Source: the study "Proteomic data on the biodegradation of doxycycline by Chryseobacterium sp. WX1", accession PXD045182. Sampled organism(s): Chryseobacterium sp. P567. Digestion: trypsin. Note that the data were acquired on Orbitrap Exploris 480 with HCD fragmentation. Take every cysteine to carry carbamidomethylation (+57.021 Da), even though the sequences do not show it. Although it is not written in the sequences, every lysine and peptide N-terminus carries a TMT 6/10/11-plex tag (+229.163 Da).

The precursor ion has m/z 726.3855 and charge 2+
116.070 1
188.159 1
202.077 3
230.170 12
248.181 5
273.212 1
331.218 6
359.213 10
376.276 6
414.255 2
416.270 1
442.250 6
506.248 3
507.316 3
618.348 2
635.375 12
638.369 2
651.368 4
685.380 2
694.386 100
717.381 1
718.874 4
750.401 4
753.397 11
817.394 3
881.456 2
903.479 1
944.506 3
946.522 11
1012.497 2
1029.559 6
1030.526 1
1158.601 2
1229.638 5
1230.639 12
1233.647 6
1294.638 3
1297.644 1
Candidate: EM(+15.99)PVDQMK
Assignment confidence: 0.99
Could also be: n/a
Calculated mass: 1450.7566 Da
Mass error: -0.1 ppm
Bonds covered: 6 of 7
Neutral mass: 1450.756 Da
Peaks accounted for:
- 230.170: intact tag
- 331.218: a1
- 359.213: b1
- 376.276: y1
- 442.250: b2-CH4SO
- 506.248: b2
- 507.316: y2
- 618.348: y3-NH3
- 635.375: y3
- 638.369: b4-CH4SO
- 694.386: p-CH4SO^2
- 717.381: p-H2O^2
- 750.401: y4
- 753.397: b5-CH4SO
- 817.394: b5
- 881.456: b6-CH4SO
- 946.522: y6
- 1012.497: b7-CH4SO
- 1029.559: y7-CH4SO